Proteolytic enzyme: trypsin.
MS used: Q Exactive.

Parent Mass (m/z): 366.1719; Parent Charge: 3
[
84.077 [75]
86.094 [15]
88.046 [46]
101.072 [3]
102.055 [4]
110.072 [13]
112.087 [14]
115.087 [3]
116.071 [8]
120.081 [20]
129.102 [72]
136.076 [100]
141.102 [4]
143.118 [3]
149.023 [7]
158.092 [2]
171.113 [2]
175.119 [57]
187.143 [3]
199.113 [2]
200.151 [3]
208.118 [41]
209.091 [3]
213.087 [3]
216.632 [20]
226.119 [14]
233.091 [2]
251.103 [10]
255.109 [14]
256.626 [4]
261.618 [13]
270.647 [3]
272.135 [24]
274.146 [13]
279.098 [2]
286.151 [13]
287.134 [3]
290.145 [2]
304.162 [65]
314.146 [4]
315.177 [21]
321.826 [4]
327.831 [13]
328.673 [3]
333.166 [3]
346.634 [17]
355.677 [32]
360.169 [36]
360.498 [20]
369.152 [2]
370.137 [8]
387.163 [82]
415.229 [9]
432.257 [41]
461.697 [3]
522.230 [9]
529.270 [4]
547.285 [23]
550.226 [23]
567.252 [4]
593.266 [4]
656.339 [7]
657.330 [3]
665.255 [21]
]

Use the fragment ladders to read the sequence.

Precursor m/z 366.1719, charge 3+, neutral mass 1095.494 Da.

y series, read from the C-terminus, beginning at water plus a proton (19.018):
y1 175.119: +156.101 = R
y2 304.162: +129.043 = E
y3 432.257: +128.095 = K
y4 547.285: +115.028 = D
The last y ion falls 549.22 short of MH+, which corresponds to a gap (residues unknown)

Starting from a proton (1.007), the b series reads from the N-terminus:
b2 272.135: +271.128 = possibly D + R
b3 387.163: +115.028 = D
b4 550.226: +163.063 = Y
b5 665.255: +115.029 = D
From the last b ion to the whole peptide (MH+ - H2O): 413.24 = a gap (residues unknown)

What the steps support is [271.128 Da]DYDKER; they leave the rest open.

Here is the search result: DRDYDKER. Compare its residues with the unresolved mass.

271.128 = DR (calculated 271.128)
Its calculated mass is 1095.495 Da, and the precursor gives 1095.494.

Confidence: firm
Ion assignments:
mz,ion
102.055,imm. E
112.087,imm. R-NH3
136.076,imm. Y
158.092,y1-NH3
175.119,y1
208.118,y3-NH3(2+)
216.632,y3(2+)
251.103,DY-CO internal
255.109,b2-NH3
272.135,b2
274.146,y4(2+)
279.098,DY internal
286.151,y2-H2O
287.134,y2-NH3
304.162,y2
327.831,y7(3+)
355.677,y5(2+)
360.169,precursor-H2O(3+)
360.498,precursor-NH3(3+)
369.152,b3-H2O
370.137,b3-NH3
387.163,b3
415.229,y3-NH3
432.257,y3
461.697,b7(2+)
522.230,a4
529.270,y4-H2O
547.285,y4
550.226,b4
665.255,b5